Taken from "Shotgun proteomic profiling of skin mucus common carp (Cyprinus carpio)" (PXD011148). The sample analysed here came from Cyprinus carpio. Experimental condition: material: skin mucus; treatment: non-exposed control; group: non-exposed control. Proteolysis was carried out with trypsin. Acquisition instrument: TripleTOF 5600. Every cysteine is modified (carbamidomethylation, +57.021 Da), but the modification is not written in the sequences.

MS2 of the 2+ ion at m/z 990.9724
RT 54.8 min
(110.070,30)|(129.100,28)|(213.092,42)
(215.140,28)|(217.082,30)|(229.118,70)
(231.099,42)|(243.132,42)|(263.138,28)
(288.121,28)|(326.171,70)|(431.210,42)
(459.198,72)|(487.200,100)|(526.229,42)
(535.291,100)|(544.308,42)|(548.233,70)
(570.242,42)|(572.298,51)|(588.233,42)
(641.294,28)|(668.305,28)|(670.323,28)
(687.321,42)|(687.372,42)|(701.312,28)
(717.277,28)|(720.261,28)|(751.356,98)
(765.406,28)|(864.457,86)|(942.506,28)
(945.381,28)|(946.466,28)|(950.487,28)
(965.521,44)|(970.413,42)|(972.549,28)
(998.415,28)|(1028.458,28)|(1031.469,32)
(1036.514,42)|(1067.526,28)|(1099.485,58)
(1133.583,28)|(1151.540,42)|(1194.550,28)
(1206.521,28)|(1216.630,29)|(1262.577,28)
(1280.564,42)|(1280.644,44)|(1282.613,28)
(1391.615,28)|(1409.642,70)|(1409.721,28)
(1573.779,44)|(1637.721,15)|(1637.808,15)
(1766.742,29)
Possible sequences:
1. ITEDLEEDATITDAM[+15.9949]IKG: fairly confident, 90%
Modifications: oxidation on M15; Molecular formula: C82H137N19O35S; Theoretical neutral mass: 1979.9245 Da; Precursor error: +2.9 ppm; Backbone bonds with an ion: 7 of 17; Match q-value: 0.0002; Neutral mass: 1979.930 Da
Fragment ions: b2 at 215.140, internal DAT at 288.121, b3-H2O at 326.171, internal TITD at 431.210, internal EDLE at 487.200, y5 at 535.291, b5 at 572.298, y7 at 751.356, y8 at 864.457, b9-H2O at 998.415, y10 at 1036.514, b10-H2O at 1099.485, y11 at 1151.540, y12-H2O at 1262.577, y13-H2O at 1391.615, y13 at 1409.642